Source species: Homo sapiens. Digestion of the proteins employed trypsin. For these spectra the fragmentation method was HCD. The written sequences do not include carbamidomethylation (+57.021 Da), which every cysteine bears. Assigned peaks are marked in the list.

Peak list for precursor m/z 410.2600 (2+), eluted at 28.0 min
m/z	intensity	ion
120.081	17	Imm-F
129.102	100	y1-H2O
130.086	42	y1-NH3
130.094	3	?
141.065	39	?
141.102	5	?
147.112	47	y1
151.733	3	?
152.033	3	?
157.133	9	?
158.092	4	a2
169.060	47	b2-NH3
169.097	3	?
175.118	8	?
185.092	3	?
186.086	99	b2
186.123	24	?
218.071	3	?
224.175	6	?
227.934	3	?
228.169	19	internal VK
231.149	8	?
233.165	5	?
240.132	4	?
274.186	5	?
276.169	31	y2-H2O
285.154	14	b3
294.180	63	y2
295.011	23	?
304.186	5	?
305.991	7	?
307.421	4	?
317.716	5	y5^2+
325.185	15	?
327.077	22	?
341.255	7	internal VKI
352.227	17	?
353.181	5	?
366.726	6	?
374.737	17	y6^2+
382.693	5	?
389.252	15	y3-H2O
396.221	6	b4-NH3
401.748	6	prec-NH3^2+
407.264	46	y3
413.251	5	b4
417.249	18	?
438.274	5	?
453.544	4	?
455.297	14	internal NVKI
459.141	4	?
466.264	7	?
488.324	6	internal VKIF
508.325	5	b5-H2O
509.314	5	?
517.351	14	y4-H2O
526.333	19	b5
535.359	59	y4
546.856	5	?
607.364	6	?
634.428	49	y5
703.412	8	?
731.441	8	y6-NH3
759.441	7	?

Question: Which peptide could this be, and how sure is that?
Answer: ANVKIFK
Confidence in the match: highly likely